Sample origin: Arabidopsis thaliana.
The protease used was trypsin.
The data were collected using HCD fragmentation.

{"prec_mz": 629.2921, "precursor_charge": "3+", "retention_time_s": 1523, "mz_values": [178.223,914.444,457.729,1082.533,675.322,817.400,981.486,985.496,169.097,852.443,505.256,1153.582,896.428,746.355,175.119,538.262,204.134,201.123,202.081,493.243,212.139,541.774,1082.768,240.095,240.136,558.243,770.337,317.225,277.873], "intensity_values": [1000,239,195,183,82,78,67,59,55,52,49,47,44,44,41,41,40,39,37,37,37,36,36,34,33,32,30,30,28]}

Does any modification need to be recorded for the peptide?
Reportable modification: yes; oxidation on M6.

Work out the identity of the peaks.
[(914.444, "y8"), (457.729, "y8++"), (1082.533, "y10"), (675.322, "y5"), (817.400, "y7"), (985.496, "y9"), (169.097, "internal AP"), (1153.582, "y11"), (896.428, "y8-H2O"), (746.355, "y6"), (175.119, "y1"), (538.262, "y4"), (202.081, "b2"), (493.243, "y9++"), (541.774, "y10++"), (240.136, "internal APA")]

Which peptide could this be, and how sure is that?
NSQQQM[Oxidation]APAPAAHEFSR
Confidence: 0.99
Alternative assignments: none in contention

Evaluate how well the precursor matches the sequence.
The expected m/z is 629.2918, making the error +0.4 ppm.